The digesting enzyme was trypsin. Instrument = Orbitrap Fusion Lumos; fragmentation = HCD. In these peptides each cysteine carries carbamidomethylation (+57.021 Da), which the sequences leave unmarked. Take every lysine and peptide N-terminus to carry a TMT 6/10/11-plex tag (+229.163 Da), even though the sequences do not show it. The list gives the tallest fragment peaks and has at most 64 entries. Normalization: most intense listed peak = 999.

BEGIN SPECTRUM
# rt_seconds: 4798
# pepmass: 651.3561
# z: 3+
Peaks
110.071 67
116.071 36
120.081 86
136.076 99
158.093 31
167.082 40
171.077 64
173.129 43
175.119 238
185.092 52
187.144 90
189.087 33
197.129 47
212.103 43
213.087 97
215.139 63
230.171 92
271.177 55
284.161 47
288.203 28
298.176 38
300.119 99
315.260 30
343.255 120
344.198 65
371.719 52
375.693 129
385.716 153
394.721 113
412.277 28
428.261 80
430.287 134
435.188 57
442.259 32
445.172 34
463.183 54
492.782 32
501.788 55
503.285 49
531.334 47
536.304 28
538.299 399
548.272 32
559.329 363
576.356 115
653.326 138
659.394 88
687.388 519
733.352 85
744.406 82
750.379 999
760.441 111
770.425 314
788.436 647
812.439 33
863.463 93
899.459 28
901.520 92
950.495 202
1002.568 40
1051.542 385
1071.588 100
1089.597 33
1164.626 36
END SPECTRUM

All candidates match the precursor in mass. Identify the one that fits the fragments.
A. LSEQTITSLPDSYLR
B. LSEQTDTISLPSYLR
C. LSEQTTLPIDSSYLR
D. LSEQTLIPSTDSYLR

A (LSEQTITSLPDSYLR). Matched b and y ions stand at 18 for A, 9 for B, 11 for C and 12 for D.

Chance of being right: 99%
Assignments:
175.119	y_1 +R
288.203	y_2 +L
538.299	y_4 +SY
653.326	y_5 +D
750.379	y_6 +P
375.693	y_6²⁺
863.463	y_7 +L
950.495	y_8 +S
1051.542	y_9 +T
1164.626	y_10 +I
343.255	b_1 +L
430.287	b_2 +S
559.329	b_3 +E
687.388	b_4 +Q
788.436	b_5 +T
901.520	b_6 +I
1002.568	b_7 +T
1089.597	b_8 +S
158.093	y_1-NH3
271.177	y_2-NH3
733.352	y_6-NH3
412.277	b_2-H2O
770.425	b_5-H2O
1071.588	b_8-H2O
315.260	a_1
531.334	a_3
659.394	a_4
760.441	a_5
171.077	int TS-H2O
185.092	int PD-CO
187.144	int TI-CO
189.087	int TS
197.129	int TI-H2O
213.087	int PD
215.139	int TI
298.176	int SLP
300.119	int PDS
463.183	int PDSY
136.076	imm Y
230.171	cleaved tag